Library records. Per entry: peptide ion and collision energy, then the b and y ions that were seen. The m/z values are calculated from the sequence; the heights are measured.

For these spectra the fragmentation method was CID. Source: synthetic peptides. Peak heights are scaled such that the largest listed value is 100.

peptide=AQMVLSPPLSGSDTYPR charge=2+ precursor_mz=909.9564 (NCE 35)
#1 272.1717 <1> = y2
#2 331.1435 <2> = b3
#3 430.2119 <3> = b4
#4 435.2350 <1> = y3
#5 441.7012 <1> = y8²⁺
#6 498.2433 <1> = y9²⁺
#7 536.2827 <5> = y4
#8 543.2960 <7> = b5
#9 595.2960 <8> = y11²⁺
#10 630.3279 <21> = b6
#11 638.8120 <1> = y12²⁺
#12 651.3097 <2> = y5
#13 695.3541 <1> = y13²⁺
#14 727.3807 <1> = b7
#15 738.3417 <1> = y6
#16 744.8883 <2> = y14²⁺
#17 795.3632 <7> = y7
#18 810.4085 <7> = y15²⁺
#19 824.4335 <1> = b8
#20 874.4378 <2> = y16²⁺
#21 882.3952 <12> = y8
#22 937.5176 <4> = b9
#23 995.4792 <1> = y9
#24 1024.5496 <5> = b10
#25 1081.5710 <1> = b11
#26 1092.5320 <2> = y10
#27 1189.5848 <100> = y11
#28 1276.6168 <36> = y12
#29 1283.6300 <1> = b13
#30 1384.6777 <2> = b14
#31 1389.7009 <12> = y13
#32 1488.7693 <1> = y14
#33 1547.7410 <5> = b15
#34 1619.8098 <1> = y15
#35 1644.7938 <1> = b16

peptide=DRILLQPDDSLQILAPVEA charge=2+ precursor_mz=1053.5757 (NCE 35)
#1 318.1660 <1> = y3
#2 385.2194 <1> = b3
#3 415.2187 <53> = y4
#4 486.2558 <18> = y5
#5 498.3035 <2> = b4
#6 577.2960 <1> = b10²⁺
#7 599.3399 <6> = y6
#8 611.3875 <12> = b5
#9 697.8674 <3> = b12²⁺
#10 712.4240 <6> = y7
#11 739.4461 <39> = b6
#12 754.4094 <7> = b13²⁺
#13 810.9514 <6> = b14²⁺
#14 836.4988 <3> = b7
#15 840.4825 <4> = y8
#16 846.4700 <17> = b15²⁺
#17 894.9963 <9> = b16²⁺
#18 944.5306 <12> = b17²⁺
#19 951.5258 <11> = b8
#20 953.5666 <9> = y9
#21 996.0622 <9> = y18²⁺
#22 1009.0519 <35> = b18²⁺
#23 1040.5986 <3> = y10
#24 1066.5527 <6> = b9
#25 1153.5848 <3> = b10
#26 1155.6256 <2> = y11
#27 1266.6688 <8> = b11
#28 1367.7053 <28> = y13
#29 1394.7274 <11> = b12
#30 1495.7639 <7> = y14
#31 1507.8115 <20> = b13
#32 1608.8479 <3> = y15
#33 1620.8955 <38> = b14
#34 1691.9326 <100> = b15
#35 1721.9320 <1> = y16
#36 1835.0161 <1> = y17
#37 1888.0538 <1> = b17
#38 1991.1172 <1> = y18

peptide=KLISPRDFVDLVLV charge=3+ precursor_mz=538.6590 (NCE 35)
#1 231.1703 <13> = y2
#2 242.1863 <1> = b2
#3 270.1812 <1> = b5²⁺
#4 330.2387 <1> = y3
#5 348.2318 <1> = b6²⁺
#6 355.2704 <1> = b3
#7 442.3024 <1> = b4
#8 443.3228 <1> = y4
#9 479.2794 <1> = b8²⁺
#10 528.8137 <1> = b9²⁺
#11 558.3497 <1> = y5
#12 586.3271 <1> = b10²⁺
#13 586.8373 <1> = y10²⁺
#14 642.8691 <6> = b11²⁺
#15 657.4182 <1> = y6
#16 686.8954 <1> = y12²⁺
#17 692.4034 <90> = b12²⁺
#18 695.4563 <1> = b6
#19 743.4374 <1> = y13²⁺
#20 748.9454 <100> = b13²⁺
#21 810.4832 <1> = b7
#22 957.5516 <1> = b8
#23 1284.7311 <1> = b11
#24 1383.7994 <1> = b12

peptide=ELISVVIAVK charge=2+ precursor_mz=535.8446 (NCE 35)
#1 243.1339 <6> = b2
#2 246.1812 <1> = y2
#3 265.1891 <9> = y5²⁺
#4 314.7232 <2> = y6²⁺
#5 317.2183 <3> = y3
#6 356.2180 <4> = b3
#7 358.2393 <1> = y7²⁺
#8 414.7813 <9> = y8²⁺
#9 430.3024 <9> = y4
#10 443.2500 <11> = b4
#11 471.3233 <4> = y9²⁺
#12 529.3708 <100> = y5
#13 542.3184 <1> = b5
#14 628.4392 <11> = y6
#15 641.3868 <3> = b6
#16 715.4713 <21> = y7
#17 754.4709 <2> = b7
#18 825.5081 <7> = b8
#19 828.5553 <12> = y8
#20 924.5764 <4> = b9
#21 941.6394 <1> = y9

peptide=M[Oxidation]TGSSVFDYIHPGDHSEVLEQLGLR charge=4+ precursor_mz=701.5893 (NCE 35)
#1 249.0903 <4> = b2
#2 288.2030 <2> = y2
#3 293.6872 <1> = y5²⁺
#4 306.1118 <1> = b3
#5 345.2245 <11> = y3
#6 358.2085 <1> = y6²⁺
#7 393.1439 <1> = b4
#8 427.5701 <1> = y11³⁺
#9 458.3085 <7> = y4
#10 464.2847 <1> = y8²⁺
#11 480.1759 <1> = b5
#12 517.2705 <1> = y14³⁺
#13 572.3220 <3> = y10²⁺
#14 579.2443 <1> = b6
#15 583.2509 <1> = b16³⁺
#16 586.3671 <9> = y5
#17 600.6515 <2> = y16³⁺
#18 626.2651 <5> = b17³⁺
#19 627.7766 <2> = b11²⁺
#20 640.8515 <2> = y11²⁺
#21 655.0059 <3> = y17³⁺
#22 659.2879 <12> = b18³⁺
#23 693.3482 <100> = y18³⁺
#24 696.9825 <1> = b19³⁺
#25 715.4097 <13> = y6
#26 726.3127 <1> = b7
#27 726.8757 <1> = y13²⁺
#28 775.3939 <27> = y20³⁺
#29 775.4021 <27> = y14²⁺
#30 804.4045 <12> = y21³⁺
#31 820.3776 <3> = b22³⁺
#32 828.4938 <10> = y7
#33 830.8566 <2> = b15²⁺
#34 833.4152 <6> = y22³⁺
#35 841.3397 <3> = b8
#36 900.4736 <3> = y16²⁺
#37 927.5622 <5> = y8
#38 938.8940 <2> = b17²⁺
#39 988.4282 <3> = b18²⁺
#40 1004.4030 <1> = b9
#41 1039.5187 <3> = y18²⁺
#42 1056.6047 <2> = y9
#43 1109.4915 <1> = b20²⁺
#44 1117.4871 <1> = b10
#45 1143.6368 <1> = y10
#46 1206.1031 <1> = y21²⁺
#47 1230.0629 <1> = b22²⁺
#48 1254.5459 <1> = b11
#49 1280.6957 <1> = y11
#50 1452.7441 <1> = y13
#51 1549.7969 <1> = y14

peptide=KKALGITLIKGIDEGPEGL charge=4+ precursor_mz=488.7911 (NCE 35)
#1 147.7776 <1> = b4³⁺
#2 166.7848 <1> = b5³⁺
#3 189.1234 <9> = y2
#4 221.1628 <1> = b4²⁺
#5 306.2156 <1> = b6²⁺
#6 313.5514 <1> = b9³⁺
#7 318.1660 <1> = y3
#8 328.2343 <1> = b3
#9 356.2498 <1> = b10³⁺
#10 375.2569 <2> = b11³⁺
#11 412.9516 <5> = b12³⁺
#12 413.2815 <5> = b8²⁺
#13 415.2187 <4> = y4
#14 441.3184 <1> = b4
#15 451.2939 <5> = b13³⁺
#16 469.8235 <8> = b9²⁺
#17 472.2402 <2> = y5
#18 494.3081 <1> = b14³⁺
#19 498.3398 <1> = b5
#20 513.3152 <4> = b15³⁺
#21 533.8710 <6> = b10²⁺
#22 545.6662 <4> = b16³⁺
#23 562.3817 <1> = b11²⁺
#24 588.6804 <100> = b17³⁺
#25 611.4239 <1> = b6
#26 618.9238 <9> = b12²⁺
#27 620.8428 <1> = y12²⁺
#28 671.3666 <1> = y13²⁺
#29 676.4372 <5> = b13²⁺
#30 712.4716 <1> = b7
#31 716.3098 <1> = y7
#32 740.9585 <2> = b14²⁺
#33 756.4194 <1> = y15²⁺
#34 769.4692 <9> = b15²⁺
#35 825.5557 <1> = b8
#36 829.3938 <1> = y8
#37 848.4800 <1> = y17²⁺
#38 886.4153 <1> = y9
#39 911.0276 <1> = b18²⁺
#40 912.5275 <1> = y18²⁺
#41 938.6397 <1> = b9
#42 1014.5102 <1> = y10

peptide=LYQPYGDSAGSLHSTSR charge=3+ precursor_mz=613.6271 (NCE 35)
#1 175.1190 <1> = y1
#2 262.1510 <1> = y2
#3 277.1547 <4> = b2
#4 294.1484 <1> = y5²⁺
#5 350.6905 <1> = y6²⁺
#6 363.1987 <1> = y3
#7 394.2065 <1> = y7²⁺
#8 405.2133 <8> = b3
#9 422.7172 <1> = y8²⁺
#10 450.2307 <1> = y4
#11 458.2358 <1> = y9²⁺
#12 501.7518 <2> = y10²⁺
#13 502.2660 <1> = b4
#14 559.2653 <2> = y11²⁺
#15 587.2896 <4> = y5
#16 587.7760 <4> = y12²⁺
#17 665.3293 <1> = b5
#18 669.3077 <3> = y13²⁺
#19 695.3253 <1> = b13²⁺
#20 700.3737 <1> = y6
#21 717.8340 <100> = y14²⁺
#22 722.3508 <1> = b6
#23 738.8413 <1> = b14²⁺
#24 781.8633 <16> = y15²⁺
#25 787.4057 <1> = y7
#26 789.3652 <1> = b15²⁺
#27 832.8812 <1> = b16²⁺
#28 837.3777 <1> = b7
#29 844.4272 <1> = y8
#30 863.3950 <2> = y16²⁺
#31 915.4643 <1> = y9
#32 995.4469 <1> = b9
#33 1002.4963 <1> = y10
#34 1052.4684 <1> = b10
#35 1117.5232 <1> = y11
#36 1139.5004 <1> = b11
#37 1174.5447 <1> = y12
#38 1252.5845 <1> = b12
#39 1389.6433 <1> = b13

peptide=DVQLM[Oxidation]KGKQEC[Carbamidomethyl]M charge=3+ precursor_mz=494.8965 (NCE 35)
#1 150.0583 <3> = y1
#2 215.1026 <9> = b2
#3 310.0890 <2> = y2
#4 343.1612 <4> = b3
#5 348.1462 <1> = y5²⁺
#6 366.1915 <1> = b6²⁺
#7 376.6569 <1> = y6²⁺
#8 440.7044 <3> = y7²⁺
#9 456.2453 <16> = b4
#10 458.7497 <3> = b8²⁺
#11 514.2221 <6> = y8²⁺
#12 522.7789 <2> = b9²⁺
#13 567.1901 <2> = y4
#14 570.7642 <19> = y9²⁺
#15 587.3002 <7> = b10²⁺
#16 603.2807 <5> = b5
#17 634.7935 <100> = y10²⁺
#18 667.3156 <56> = b11²⁺
#19 684.3276 <1> = y11²⁺
#20 695.2851 <1> = y5
#21 731.3756 <1> = b6
#22 752.3066 <1> = y6
#23 788.3971 <1> = b7
#24 880.4016 <1> = y7
#25 916.4921 <1> = b8
#26 1027.4369 <1> = y8
#27 1044.5507 <1> = b9
#28 1140.5210 <1> = y9
#29 1173.5933 <1> = b10

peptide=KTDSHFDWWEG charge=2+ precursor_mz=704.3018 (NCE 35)
#1 205.0819 <1> = y2
#2 230.1499 <1> = b2
#3 285.1375 <1> = b5²⁺
#4 345.1768 <3> = b3
#5 391.1612 <5> = y3
#6 416.1852 <1> = b7²⁺
#7 432.2089 <1> = b4
#8 509.2249 <3> = b8²⁺
#9 532.2170 <1> = y8²⁺
#10 569.2678 <8> = b5
#11 577.2405 <4> = y4
#12 602.2645 <45> = b9²⁺
#13 640.2543 <1> = y10²⁺
#14 666.7858 <100> = b10²⁺
#15 692.2675 <1> = y5
#16 716.3362 <7> = b6
#17 831.3632 <16> = b7
#18 839.3359 <3> = y6
#19 976.3948 <2> = y7
#20 1017.4424 <18> = b8
#21 1063.4269 <3> = y8
#22 1178.4537 <1> = y9
#23 1203.5217 <16> = b9
#24 1279.5015 <3> = y10

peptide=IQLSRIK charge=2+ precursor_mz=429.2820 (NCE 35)
#1 147.1128 <1> = y1
#2 242.1499 <32> = b2
#3 252.1686 <1> = y4²⁺
#4 260.1969 <2> = y2
#5 299.6872 <1> = b5²⁺
#6 308.7107 <1> = y5²⁺
#7 355.2340 <6> = b3
#8 356.2292 <1> = b6²⁺
#9 372.7400 <19> = y6²⁺
#10 416.2980 <2> = y3
#11 442.2660 <1> = b4
#12 503.3300 <20> = y4
#13 598.3671 <8> = b5
#14 616.4141 <100> = y5
#15 711.4512 <8> = b6
#16 744.4727 <6> = y6

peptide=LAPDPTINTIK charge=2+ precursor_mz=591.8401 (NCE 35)
#1 185.1284 <1> = b2
#2 260.1969 <1> = y2
#3 282.1812 <1> = b3
#4 345.2133 <1> = y6²⁺
#5 361.2445 <1> = y3
#6 393.7396 <1> = y7²⁺
#7 397.2082 <1> = b4
#8 451.2531 <1> = y8²⁺
#9 475.2875 <1> = y4
#10 494.2609 <1> = b5
#11 499.7795 <100> = y9²⁺
#12 535.2980 <1> = y10²⁺
#13 689.4192 <1> = y6
#14 708.3926 <1> = b7
#15 786.4720 <4> = y7
#16 822.4356 <1> = b8
#17 901.4989 <1> = y8
#18 923.4833 <1> = b9
#19 998.5517 <5> = y9
#20 1036.5674 <1> = b10
#21 1069.5887 <1> = y10

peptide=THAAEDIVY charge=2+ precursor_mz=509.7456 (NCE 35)
#1 182.0812 <34> = y1
#2 191.0977 <1> = b4²⁺
#3 239.1139 <1> = b2
#4 281.1496 <16> = y2
#5 310.1510 <1> = b3
#6 313.1324 <1> = b6²⁺
#7 369.6745 <6> = b7²⁺
#8 381.1881 <1> = b4
#9 394.2336 <1> = y3
#10 419.2087 <79> = b8²⁺
#11 459.2218 <1> = y8²⁺
#12 509.2606 <1> = y4
#13 510.2307 <1> = b5
#14 625.2576 <2> = b6
#15 638.3032 <1> = y5
#16 709.3403 <1> = y6
#17 738.3417 <49> = b7
#18 780.3774 <1> = y7
#19 837.4101 <100> = b8

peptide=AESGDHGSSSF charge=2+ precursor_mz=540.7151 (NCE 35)
#1 166.0863 <23> = y1
#2 201.0870 <31> = b2
#3 253.1183 <20> = y2
#4 288.1190 <5> = b3
#5 299.1168 <1> = b6²⁺
#6 340.1503 <9> = y3
#7 345.1405 <1> = b4
#8 371.1436 <1> = b8²⁺
#9 397.1592 <1> = y8²⁺
#10 414.6596 <1> = b9²⁺
#11 427.1823 <1> = y4
#12 440.6752 <41> = y9²⁺
#13 458.1756 <17> = b10²⁺
#14 460.1674 <3> = b5
#15 484.2038 <4> = y5
#16 505.1965 <9> = y10²⁺
#17 597.2263 <5> = b6
#18 621.2627 <6> = y6
#19 654.2478 <2> = b7
#20 736.2897 <3> = y7
#21 741.2798 <30> = b8
#22 793.3111 <15> = y8
#23 828.3118 <29> = b9
#24 880.3431 <100> = y9
#25 915.3439 <56> = b10
#26 1009.3857 <1> = y10